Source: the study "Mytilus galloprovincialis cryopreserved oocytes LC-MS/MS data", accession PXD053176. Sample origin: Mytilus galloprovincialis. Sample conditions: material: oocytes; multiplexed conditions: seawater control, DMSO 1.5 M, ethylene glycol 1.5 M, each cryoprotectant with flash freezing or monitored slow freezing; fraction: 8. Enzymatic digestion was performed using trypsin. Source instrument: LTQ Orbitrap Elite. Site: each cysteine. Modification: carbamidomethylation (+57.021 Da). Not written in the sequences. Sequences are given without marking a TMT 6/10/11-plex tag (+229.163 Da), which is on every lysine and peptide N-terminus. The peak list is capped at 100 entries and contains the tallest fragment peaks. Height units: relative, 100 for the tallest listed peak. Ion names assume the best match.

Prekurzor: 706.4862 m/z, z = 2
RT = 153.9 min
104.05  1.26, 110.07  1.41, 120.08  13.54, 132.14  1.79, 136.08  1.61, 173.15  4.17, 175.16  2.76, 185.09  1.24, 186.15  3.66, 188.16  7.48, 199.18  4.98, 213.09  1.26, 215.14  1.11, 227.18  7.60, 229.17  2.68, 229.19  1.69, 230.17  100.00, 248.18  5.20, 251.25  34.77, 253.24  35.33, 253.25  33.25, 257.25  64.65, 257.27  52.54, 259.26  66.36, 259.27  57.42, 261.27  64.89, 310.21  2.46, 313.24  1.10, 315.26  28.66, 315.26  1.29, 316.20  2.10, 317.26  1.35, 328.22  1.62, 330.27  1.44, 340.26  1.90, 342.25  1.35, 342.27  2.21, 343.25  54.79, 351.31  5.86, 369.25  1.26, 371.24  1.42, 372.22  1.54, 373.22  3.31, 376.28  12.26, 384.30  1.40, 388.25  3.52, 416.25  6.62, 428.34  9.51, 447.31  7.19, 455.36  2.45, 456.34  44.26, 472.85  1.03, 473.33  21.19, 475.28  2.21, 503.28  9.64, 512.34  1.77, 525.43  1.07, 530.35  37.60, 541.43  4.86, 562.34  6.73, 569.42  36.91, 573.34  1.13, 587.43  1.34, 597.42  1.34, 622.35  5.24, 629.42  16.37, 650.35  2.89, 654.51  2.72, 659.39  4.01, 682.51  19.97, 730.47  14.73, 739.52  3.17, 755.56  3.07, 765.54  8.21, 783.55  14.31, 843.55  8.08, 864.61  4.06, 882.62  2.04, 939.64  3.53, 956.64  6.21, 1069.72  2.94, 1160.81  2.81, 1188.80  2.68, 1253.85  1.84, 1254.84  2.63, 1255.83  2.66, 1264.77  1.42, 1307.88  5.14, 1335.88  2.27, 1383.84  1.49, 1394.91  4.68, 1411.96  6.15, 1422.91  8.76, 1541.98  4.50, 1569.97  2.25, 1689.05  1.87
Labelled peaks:
230.17  cleaved tag
310.21  int(LLT-H2O)
315.26  a1
328.22  int(LLT)
340.26  int(ILL)
343.25  b1
376.28  y1
428.34  a2
456.34  b2
473.33  y2
512.34  y3-H2O
530.35  y3
541.43  a3
569.42  b3
629.42  y4
654.51  a4
682.51  b4
730.47  y5
755.56  a5
765.54  b5-H2O
783.55  b5
843.55  y6
864.61  b6-H2O
882.62  b6
939.64  b7
956.64  y7
1069.72  y8
1411.96  parent
Peptide: LILLTVGPK (prob. 0.99)
Modifications: only the fixed ones | Calculated monoisotopic mass: 1410.9580 Da | Share of listed intensity explained: 44% | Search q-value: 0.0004 | Source protein: VWFD domain-containing protein (MGAL_10B075027, A0A8B6DL53) | Protein positions: 509-517 | Species: Mytilus galloprovincialis | Neutral mass: 1410.958 Da | Order not fixed by the main ion series: none